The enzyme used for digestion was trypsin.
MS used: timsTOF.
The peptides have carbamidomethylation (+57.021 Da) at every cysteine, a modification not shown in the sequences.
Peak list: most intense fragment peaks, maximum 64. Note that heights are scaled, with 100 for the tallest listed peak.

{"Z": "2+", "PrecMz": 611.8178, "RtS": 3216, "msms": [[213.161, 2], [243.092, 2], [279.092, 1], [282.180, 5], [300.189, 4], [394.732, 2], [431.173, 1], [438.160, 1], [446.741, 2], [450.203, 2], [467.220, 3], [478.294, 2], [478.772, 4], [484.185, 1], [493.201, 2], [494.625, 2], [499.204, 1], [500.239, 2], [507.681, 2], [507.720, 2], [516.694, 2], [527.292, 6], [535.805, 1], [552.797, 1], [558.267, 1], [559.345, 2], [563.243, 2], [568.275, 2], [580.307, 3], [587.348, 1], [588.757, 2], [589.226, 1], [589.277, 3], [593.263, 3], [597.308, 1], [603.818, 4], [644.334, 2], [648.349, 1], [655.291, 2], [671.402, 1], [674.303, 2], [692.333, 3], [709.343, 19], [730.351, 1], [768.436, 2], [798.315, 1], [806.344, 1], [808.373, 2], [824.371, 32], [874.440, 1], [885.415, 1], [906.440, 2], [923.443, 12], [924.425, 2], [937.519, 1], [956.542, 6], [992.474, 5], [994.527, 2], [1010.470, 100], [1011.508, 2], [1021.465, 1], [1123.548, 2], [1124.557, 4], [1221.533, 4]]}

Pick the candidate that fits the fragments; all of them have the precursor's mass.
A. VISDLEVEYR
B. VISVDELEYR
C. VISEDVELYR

Candidate B. Matched b and y ions stand at 6 for A, 9 for B and 6 for C.

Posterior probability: 99%
Assigned peaks: b2 at 213.161; b3-H2O at 282.180; b3 at 300.189; internal SVDE at 431.173; y3 at 467.220; y4 at 580.307; y5 at 709.343; y6 at 824.371; y7 at 923.443; y8-H2O at 992.474; y8 at 1010.470; y9 at 1123.548